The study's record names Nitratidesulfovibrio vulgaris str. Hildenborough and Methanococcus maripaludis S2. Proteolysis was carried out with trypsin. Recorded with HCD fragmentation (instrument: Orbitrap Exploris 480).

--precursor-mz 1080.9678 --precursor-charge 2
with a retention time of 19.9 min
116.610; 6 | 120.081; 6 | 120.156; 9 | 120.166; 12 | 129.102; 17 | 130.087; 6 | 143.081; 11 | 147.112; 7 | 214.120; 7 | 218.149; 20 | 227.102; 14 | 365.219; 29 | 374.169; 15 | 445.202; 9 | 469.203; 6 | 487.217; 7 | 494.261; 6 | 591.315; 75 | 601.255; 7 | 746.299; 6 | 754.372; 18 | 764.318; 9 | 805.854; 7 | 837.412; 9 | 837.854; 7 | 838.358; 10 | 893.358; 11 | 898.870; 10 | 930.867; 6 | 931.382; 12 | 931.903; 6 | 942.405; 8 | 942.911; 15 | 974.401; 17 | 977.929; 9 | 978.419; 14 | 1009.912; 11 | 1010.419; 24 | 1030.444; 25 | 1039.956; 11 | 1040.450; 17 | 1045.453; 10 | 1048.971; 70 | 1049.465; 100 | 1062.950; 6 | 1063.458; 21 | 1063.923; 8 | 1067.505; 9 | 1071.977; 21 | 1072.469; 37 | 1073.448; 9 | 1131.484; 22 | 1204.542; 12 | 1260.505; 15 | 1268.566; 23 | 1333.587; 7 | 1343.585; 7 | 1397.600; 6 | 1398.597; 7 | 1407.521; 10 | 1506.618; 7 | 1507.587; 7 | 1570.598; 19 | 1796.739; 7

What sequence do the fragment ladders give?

The precursor has m/z 1080.9678 and charge 2+, which gives a neutral mass of 2159.921 Da.

y ladder as read from the C-terminus, with water plus a proton (19.018) as the base:
y1 147.112: +128.094 = K
y2 218.149: +71.037 = A
y3 365.219: +147.070 = F
y4 494.261: +129.042 = E
y5 591.315: +97.054 = P
y6 754.372: +163.057 = Y
y8 1030.444: +276.072 = possibly E + M(+15.99) (order not shown)
y10 1268.566: +238.122 = possibly H + T (order not shown)
y11 1397.600: +129.034 = E
Beyond the last y ion, up to the whole peptide (MH+): 763.33 = an unassigned stretch

Take a proton (1.007) as the start and read the b series from the N-terminus:
b2 143.081: +142.074 = a gap consistent with A + A
b3 214.120: +71.039 = A
b 487.217: +273.097 = possibly S + W (order not shown)
b 601.255: +114.038 = N
b 764.318: +163.063 = Y
b 893.358: +129.040 = E
b 1131.484: +238.126 = possibly H + T (order not shown)
b 1796.739: +665.255 = an unassigned stretch
Between the last b ion and the whole peptide (MH+ - H2O): 346.18 = an unassigned stretch

These steps get as far as [142.074]A[273.097]NYE[238.126][276.072]YPEFAK, leaving the gaps open.

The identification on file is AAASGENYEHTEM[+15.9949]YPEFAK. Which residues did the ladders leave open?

Gap 142.074 -> AA (142.074)
Gap 273.097 -> SGE (273.096)
Gap 238.126 -> HT (238.107)
Gap 276.072 -> EM[+15.9949] (276.078)
Its calculated mass is 2159.911 Da, and the precursor gives 2159.921.

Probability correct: 0.99
Peaks accounted for:
591.32,y5
1072.47,precursor-NH3^2
365.22,y3
1030.44,y8
1010.42,y17^2 13C
1268.57,y10
1131.48,b11
1071.98,precursor-H2O^2
218.15,y2
1570.60,b14
754.37,y6
129.10,y1-H2O
974.40,y16^2
1260.51,b12
374.17,PEF internal
942.91,y16-CH4SO^2 13C
227.10,PE internal
893.36,b9
1009.91,y17^2
143.08,b2
898.87,b16^2
1407.52,b13
838.36,y13^2 13C
1045.45,y18^2
977.93,y17-CH4SO^2
764.32,b8
1067.51,y9-CH4SO
837.41,y7-CH4SO
942.41,y16-CH4SO^2
147.11,y1
837.85,y13^2
601.26,b7
805.85,y13-CH4SO^2
1398.60,y11 13C
214.12,b3
1506.62,b14-CH4SO
487.22,b6
1796.74,b16
494.26,y4
746.30,b8-H2O
130.09,y1-NH3
1397.60,y11
469.20,b6-H2O
120.08,Imm-F